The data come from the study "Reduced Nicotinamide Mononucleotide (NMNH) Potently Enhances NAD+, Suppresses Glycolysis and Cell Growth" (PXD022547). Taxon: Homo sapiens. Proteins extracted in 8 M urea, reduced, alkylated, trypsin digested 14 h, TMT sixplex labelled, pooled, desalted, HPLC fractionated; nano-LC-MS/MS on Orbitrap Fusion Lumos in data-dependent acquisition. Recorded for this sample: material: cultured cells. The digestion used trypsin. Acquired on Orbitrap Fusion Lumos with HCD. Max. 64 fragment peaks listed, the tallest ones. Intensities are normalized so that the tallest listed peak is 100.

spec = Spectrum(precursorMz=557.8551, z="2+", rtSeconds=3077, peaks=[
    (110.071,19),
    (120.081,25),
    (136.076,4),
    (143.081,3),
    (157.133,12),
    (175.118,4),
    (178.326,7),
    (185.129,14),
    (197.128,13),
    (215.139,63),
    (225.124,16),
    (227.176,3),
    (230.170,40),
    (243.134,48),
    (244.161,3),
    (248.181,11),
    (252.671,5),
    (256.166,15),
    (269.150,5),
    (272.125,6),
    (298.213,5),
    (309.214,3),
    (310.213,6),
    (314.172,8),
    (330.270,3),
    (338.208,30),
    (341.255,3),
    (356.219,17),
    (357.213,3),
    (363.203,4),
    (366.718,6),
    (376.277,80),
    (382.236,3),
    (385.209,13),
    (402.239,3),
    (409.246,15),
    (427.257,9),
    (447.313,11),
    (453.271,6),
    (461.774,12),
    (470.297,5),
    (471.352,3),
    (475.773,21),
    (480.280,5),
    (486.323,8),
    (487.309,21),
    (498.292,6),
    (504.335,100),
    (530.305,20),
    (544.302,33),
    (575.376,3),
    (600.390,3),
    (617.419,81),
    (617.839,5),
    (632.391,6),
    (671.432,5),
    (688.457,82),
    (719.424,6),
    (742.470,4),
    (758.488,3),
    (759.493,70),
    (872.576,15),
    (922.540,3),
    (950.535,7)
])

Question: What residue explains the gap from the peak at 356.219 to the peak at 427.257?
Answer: The difference is 71.038, which corresponds to alanine (A), residue mass 71.037.

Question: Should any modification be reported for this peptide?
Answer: Yes, a TMT 6/10/11-plex tag on K8.

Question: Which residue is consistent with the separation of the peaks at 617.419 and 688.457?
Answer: The observed gap, 71.038, agrees with the residue mass of alanine (A), 71.037.

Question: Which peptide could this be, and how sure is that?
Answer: ELLAALQK(+229.16), probability 0.99

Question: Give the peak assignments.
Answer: 143.081 int AA; 157.133 int LA-CO; 185.129 int LA; 215.139 a2; 225.124 b2-H2O; 227.176 int LL; 230.170 cleaved tag; 243.134 b2; 256.166 int LAA; 298.213 int LLA; 338.208 b3-H2O; 356.219 b3; 376.277 y1; 409.246 b4-H2O; 427.257 b4; 470.297 a5; 480.280 b5-H2O; 486.323 y2-H2O; 487.309 y2-NH3; 498.292 b5; 504.335 y2; 600.390 y3-NH3; 617.419 y3; 671.432 y4-NH3; 688.457 y4; 742.470 y5-NH3; 759.493 y5; 872.576 y6

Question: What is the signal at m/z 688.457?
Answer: Assignment for m/z 688.457: y4, i.e. the last 4 residues (ALQK), charge 1+.